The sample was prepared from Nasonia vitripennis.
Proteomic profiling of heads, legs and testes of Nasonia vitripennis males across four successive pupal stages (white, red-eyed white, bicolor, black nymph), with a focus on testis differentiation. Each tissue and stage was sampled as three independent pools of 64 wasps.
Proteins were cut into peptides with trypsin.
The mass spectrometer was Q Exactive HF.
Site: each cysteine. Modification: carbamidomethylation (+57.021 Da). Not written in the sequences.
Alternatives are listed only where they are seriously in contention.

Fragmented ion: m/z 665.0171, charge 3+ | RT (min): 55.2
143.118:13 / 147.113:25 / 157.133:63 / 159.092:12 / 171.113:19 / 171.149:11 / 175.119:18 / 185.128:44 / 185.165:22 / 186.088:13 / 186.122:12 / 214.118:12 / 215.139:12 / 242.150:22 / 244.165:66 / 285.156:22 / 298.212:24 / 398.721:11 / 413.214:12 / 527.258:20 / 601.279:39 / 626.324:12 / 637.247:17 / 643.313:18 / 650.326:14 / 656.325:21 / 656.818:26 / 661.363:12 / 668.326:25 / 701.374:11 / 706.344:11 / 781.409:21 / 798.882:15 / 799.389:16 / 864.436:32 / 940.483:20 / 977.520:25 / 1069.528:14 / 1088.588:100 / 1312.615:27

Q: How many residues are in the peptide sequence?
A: It contains 18 residues.

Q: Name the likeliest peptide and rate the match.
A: AILVNAVDQESNLVNHEK, probability 99%

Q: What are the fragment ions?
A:
| m/z | ion |
|---|---|
| 157.133 | a2 |
| 185.128 | b2 |
| 1312.615 | y11 |
| 147.113 | y1 |
| 298.212 | b3 |
| 285.156 | internal VNA |
| 527.258 | y4 |
| 940.483 | y8 |
| 799.389 | y14^2 M+1 |
| 798.882 | y14^2 |
| 1069.528 | y9 |
| 626.324 | y5 |
| 413.214 | y3 |
| 706.344 | y12^2 |

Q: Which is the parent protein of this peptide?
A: PHD-type domain-containing protein (A0A7M7QBP3), residues 1886 to 1903 (shared; other genes: 1).

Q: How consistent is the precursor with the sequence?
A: The deviation from the calculated m/z of 665.0165 is +0.9 ppm.